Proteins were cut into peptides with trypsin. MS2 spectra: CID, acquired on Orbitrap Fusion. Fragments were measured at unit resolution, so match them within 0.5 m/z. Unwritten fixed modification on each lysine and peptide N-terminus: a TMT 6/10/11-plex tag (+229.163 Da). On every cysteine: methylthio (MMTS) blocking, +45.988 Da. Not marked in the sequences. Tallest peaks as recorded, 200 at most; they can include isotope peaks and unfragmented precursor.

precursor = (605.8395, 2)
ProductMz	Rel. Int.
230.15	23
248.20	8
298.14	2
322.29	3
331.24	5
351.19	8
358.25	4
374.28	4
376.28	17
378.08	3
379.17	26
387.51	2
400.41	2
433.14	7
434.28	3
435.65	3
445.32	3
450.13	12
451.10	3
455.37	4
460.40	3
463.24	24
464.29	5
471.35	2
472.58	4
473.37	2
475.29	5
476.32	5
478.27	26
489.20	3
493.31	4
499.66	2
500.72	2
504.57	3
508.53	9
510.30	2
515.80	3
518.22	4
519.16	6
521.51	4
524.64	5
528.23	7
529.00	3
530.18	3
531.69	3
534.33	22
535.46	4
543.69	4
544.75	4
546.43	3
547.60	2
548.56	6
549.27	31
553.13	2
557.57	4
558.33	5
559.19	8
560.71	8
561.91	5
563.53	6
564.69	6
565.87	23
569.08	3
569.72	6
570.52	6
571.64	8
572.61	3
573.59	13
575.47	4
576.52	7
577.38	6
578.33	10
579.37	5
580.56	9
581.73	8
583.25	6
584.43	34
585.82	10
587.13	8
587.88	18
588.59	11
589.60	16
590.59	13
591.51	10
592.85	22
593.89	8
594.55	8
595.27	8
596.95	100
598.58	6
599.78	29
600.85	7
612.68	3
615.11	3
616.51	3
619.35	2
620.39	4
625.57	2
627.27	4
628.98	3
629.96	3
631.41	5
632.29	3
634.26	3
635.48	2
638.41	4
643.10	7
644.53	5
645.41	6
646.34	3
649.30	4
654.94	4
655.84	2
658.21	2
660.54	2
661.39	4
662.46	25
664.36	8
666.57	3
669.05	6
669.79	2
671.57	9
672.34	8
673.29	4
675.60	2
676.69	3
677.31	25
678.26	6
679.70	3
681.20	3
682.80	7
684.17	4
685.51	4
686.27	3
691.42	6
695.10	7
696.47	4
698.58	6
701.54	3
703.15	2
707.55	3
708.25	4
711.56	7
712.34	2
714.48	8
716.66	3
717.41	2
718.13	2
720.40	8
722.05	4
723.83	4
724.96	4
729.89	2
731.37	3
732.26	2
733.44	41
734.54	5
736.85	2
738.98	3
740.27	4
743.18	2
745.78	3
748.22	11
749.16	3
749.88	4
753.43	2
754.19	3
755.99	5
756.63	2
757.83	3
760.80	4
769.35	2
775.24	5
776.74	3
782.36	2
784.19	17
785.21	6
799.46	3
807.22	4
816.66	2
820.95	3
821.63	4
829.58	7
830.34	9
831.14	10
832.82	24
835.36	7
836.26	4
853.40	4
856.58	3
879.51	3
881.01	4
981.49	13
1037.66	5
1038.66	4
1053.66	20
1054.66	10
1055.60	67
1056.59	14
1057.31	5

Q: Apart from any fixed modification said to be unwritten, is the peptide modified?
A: Nope.

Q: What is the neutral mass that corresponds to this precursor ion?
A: The expression (m/z − 1.00728) × 2 evaluates to 1209.664 Da.

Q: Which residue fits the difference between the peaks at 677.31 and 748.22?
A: The peaks are 70.91 apart, matching alanine (A) with residue mass 71.04.

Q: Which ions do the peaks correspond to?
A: y1 (376.28), y2 (463.24), y3 (534.33), y4 (662.46), y5 (733.44), b1 (379.17), b2 (478.27), b3 (549.27), b4 (677.31), b5 (748.22), b6 (835.36), b5-NH3 (731.37), a1 (351.19), a5 (720.40), precursor-H2O(2+) (596.95), y2 iso1 (464.29), y3 iso1 (535.46), b4 iso1 (678.26), y5 iso1 (734.54), b5 iso1 (749.16), b6 iso1 (836.26)

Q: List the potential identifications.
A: CVAQASK - 0.99

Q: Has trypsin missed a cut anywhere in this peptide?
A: Missed sites: 0.

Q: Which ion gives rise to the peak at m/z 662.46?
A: m/z 662.46 is labelled y4, which refers to the last 4 residues (QASK), charge 1+.

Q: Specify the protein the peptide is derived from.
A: 26S proteasome non-ATPase regulatory subunit 11 (PSMD11, O00231), residues 289 to 295.

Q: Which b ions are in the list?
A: b1, b2, b3, b4, b5 and b6.